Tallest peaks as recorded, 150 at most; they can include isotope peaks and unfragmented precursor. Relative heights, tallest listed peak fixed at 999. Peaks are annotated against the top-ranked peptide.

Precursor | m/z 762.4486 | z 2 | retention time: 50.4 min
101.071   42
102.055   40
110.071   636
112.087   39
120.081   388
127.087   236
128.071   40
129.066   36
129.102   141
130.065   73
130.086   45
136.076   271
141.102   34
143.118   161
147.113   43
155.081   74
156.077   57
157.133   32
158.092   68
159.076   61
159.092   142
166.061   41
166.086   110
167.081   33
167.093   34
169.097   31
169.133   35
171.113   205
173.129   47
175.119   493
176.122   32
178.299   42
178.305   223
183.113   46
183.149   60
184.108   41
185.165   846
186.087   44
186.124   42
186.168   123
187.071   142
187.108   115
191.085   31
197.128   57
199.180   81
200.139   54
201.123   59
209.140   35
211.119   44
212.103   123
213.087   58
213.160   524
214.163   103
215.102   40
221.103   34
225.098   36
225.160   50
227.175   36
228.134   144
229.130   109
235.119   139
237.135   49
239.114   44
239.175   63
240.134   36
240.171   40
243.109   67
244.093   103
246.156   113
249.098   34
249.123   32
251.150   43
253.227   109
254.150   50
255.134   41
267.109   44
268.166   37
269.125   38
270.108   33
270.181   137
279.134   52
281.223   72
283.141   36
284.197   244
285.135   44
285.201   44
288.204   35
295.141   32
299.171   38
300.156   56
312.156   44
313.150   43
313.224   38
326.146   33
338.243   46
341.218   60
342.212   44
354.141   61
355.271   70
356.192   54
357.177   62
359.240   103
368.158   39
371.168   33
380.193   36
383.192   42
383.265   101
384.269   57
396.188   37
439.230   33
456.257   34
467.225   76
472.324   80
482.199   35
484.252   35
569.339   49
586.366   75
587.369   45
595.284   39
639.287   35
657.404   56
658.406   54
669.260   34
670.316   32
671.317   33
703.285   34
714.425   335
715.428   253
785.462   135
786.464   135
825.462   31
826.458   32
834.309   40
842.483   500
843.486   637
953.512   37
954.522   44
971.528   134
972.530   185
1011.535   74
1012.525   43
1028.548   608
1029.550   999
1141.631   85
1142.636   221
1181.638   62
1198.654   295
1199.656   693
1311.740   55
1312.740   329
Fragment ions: imm. E 102.055 | imm. R-17 112.087 | y1-17 158.092 | y1 175.119 | y1 iso1 176.122 | a2 185.165 | internal-GAG 186.087 | a2 iso1 186.168 | b2 213.160 | b2 iso1 214.163 | internal-GLG 228.134 | y2-17 229.130 | internal-GAN 243.109 | internal-GEG 244.093 | y2 246.156 | internal-VIG 270.181 | internal-IGL 284.197 | internal-IGL iso1 285.201 | internal-ANI 299.171 | internal-LGE 300.156 | internal-NIL 341.218 | y3-17 342.212 | a4 355.271 | internal-GANI 356.192 | internal-GLGE 357.177 | y3 359.240 | b4 383.265 | b4 iso1 384.269 | y4 472.324 | y5-17 569.339 | y5 586.366 | y5 iso1 587.369 | y6 657.404 | y7 714.425 | y7 iso1 715.428 | y8 785.462 | y8 iso1 786.464 | y9-17 825.462 | y9-17 iso1 826.458 | y9 842.483 | y10-18 953.512 | y10-18 iso1 954.522 | y10 971.528 | y11 1028.548 | y12 1141.631 | y13 1198.654 | y14 1311.740
Possible sequences:
#1 LVIGLGEGAGANILAR: very strong
Chemical formula: C67H118N20O20
Calculated mass: 1522.8831 Da
Backbone bonds with an ion: 14 of 15
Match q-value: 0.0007
Residues the ladder does not order: L1-V2

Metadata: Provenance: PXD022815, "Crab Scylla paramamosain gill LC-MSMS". This one is from Scylla paramamosain. Digest: trypsin. Acquisition: HCD on Orbitrap Fusion Lumos.